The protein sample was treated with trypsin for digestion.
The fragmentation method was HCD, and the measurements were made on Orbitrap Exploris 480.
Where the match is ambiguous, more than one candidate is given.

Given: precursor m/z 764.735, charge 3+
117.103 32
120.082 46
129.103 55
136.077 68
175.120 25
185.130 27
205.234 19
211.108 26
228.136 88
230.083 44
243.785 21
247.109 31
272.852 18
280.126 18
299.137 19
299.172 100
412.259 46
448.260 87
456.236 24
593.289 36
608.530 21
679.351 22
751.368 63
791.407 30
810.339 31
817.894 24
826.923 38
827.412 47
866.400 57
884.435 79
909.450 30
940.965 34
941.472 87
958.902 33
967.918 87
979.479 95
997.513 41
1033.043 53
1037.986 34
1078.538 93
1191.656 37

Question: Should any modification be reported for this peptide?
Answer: None.

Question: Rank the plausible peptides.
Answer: {"VQALLDAGADFLVLDSAHGHSR": "high, 99%"}

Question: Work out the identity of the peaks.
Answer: b3 = 299.172, y9 = 979.479, y10 = 1078.538, b2 = 228.136, y17++ = 884.435, y7 = 751.368, y8 = 866.400, y20++ = 1033.043, b4 = 412.259, imm. F = 120.082, y19++ = 997.513, y16++ = 826.923, y11 = 1191.656, y5 = 593.289, y18++ = 940.965, y15++ = 791.407, internal AL = 185.130, b2-NH3 = 211.108, y1 = 175.120, y16-H2O++ = 817.894, y4 = 456.236

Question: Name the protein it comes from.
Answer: Inosine-5'-monophosphate dehydrogenase (guaB, A0A4P6HQZ5, Solidesulfovibrio carbinolicus), residues 232 to 253.

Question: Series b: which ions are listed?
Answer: b2, b3 and b4.

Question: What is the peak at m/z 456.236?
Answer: m/z 456.236 is labelled y4, which refers to the last 4 residues (GHSR), charge 1+.

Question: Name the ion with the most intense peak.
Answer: The ion observed at m/z 299.172 is b3. It represents the first 3 residues (VQA), charge 1+.